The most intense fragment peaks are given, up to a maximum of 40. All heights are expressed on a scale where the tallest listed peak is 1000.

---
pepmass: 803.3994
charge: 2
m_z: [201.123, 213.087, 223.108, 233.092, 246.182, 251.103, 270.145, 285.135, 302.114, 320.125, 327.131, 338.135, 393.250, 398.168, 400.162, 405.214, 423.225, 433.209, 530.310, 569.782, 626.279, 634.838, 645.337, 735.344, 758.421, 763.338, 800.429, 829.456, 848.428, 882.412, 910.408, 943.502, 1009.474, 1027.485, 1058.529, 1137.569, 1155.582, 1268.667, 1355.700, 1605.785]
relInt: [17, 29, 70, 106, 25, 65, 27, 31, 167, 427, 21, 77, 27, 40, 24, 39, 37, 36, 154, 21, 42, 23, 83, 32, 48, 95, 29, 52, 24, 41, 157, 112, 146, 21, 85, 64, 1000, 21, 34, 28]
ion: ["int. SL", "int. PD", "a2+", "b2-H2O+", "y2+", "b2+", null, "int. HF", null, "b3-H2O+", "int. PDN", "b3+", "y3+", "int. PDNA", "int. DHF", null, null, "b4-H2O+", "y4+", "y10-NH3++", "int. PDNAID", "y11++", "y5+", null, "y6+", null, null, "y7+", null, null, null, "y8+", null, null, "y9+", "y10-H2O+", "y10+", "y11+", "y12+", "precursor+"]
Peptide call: YSSLPDNAIDHFVK
Match confidence: very strong, 99%
Mods: none
Monoisotopic mass: 1604.7835 Da
Precursor mass error: +0.5 ppm
Intensity explained: 77%
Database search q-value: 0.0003
Precursor neutral mass: 1604.784 Da
Cleavage: one end was not made by the enzyme

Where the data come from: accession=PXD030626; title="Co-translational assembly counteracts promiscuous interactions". Organism of origin: Saccharomyces cerevisiae. Experimental condition: material: affinity pull-down eluate. Cleaved with trypsin. Spectra were acquired on Orbitrap Fusion Lumos. Fragment peaks have been charge-reduced to 1+ wherever their charge could be determined.